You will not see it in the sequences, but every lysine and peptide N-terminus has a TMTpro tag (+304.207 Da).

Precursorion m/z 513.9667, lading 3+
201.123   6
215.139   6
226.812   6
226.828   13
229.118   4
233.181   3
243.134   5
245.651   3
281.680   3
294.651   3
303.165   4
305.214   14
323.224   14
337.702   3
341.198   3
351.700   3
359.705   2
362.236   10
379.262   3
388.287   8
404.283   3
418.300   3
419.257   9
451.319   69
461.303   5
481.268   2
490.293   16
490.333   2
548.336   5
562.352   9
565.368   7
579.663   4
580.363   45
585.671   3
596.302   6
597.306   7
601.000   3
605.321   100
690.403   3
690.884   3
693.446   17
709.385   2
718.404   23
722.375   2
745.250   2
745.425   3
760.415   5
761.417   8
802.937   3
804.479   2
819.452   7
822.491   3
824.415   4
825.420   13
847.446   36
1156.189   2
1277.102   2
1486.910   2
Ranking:
1. GQDLELEK	0.99
Modifications: only the fixed ones; Precursor mass error: -1.2 ppm; Bonds covered: 7 of 7; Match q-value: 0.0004; Neutral mass: 1538.878 Da; Residues whose order the peaks leave open: none
Fragment assignments: 201.123 is int. DL-CO, 215.139 is int. LE-CO, 229.118 is int. DL, 243.134 is int. LE, 281.680 is y2-H2O++, 305.214 is intact tag, 362.236 is b1+, 451.319 is y1+, 490.293 is b2+, 562.352 is y2-H2O+, 580.363 is y2+, 605.321 is b3+, 693.446 is y3+, 718.404 is b4+, 804.479 is y4-H2O+, 819.452 is a5+, 822.491 is y4+, 847.446 is b5+

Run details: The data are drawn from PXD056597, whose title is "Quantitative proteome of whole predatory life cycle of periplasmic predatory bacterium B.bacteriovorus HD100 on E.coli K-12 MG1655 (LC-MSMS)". Organism: Bdellovibrio bacteriovorus HD100. The sample: strain: HD100 and K-12 MG1655; material: cell pellet; genotype: wild type; medium: Ca/HEPES buffer. Proteolysis: trypsin. Instrument of acquisition: Orbitrap Fusion Lumos.